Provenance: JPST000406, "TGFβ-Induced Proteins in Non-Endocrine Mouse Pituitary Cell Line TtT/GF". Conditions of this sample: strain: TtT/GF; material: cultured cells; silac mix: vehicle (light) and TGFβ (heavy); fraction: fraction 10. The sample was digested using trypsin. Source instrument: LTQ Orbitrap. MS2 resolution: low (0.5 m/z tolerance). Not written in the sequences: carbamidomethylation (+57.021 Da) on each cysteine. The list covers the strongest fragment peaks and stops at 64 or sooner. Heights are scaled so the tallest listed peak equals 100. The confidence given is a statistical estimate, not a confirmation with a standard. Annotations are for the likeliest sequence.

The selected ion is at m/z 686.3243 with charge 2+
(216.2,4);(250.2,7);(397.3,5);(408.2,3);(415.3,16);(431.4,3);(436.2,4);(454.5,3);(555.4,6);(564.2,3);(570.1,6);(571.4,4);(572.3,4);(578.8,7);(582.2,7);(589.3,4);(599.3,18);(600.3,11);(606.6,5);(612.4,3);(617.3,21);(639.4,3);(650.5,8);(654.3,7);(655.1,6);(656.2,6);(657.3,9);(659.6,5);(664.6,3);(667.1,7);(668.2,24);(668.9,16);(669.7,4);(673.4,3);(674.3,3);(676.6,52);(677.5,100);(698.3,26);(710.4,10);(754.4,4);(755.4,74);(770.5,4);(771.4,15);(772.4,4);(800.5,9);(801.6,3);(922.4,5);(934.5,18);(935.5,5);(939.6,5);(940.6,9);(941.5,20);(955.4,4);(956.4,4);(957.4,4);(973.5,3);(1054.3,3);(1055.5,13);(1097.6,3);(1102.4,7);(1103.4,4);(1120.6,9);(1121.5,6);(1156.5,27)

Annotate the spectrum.
y3 415.3; y6 698.3; y7 755.4; y8 941.5; y9 1055.5; y10 1156.5; y10²⁺ 578.8; b2 216.2; b5 617.3; b6 674.3; b7 771.4; y3-H2O 397.3; b5-H2O 599.3; b6-H2O 656.2; b6-NH3 657.3; b7-NH3 754.4; a5 589.3; p-H2O²⁺ 677.5; b7 13C 772.4

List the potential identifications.
SQTNWGPGESFR(+6.02) [confident, 99%]

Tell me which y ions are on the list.
y3, y6, y7, y8, y9 and y10.

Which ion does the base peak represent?
The ion at m/z 677.5 is p-H2O²⁺, corresponding to the whole peptide after loss of water.

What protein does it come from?
Lamin-B2 (Lmnb2, P21619), residues 526 to 537.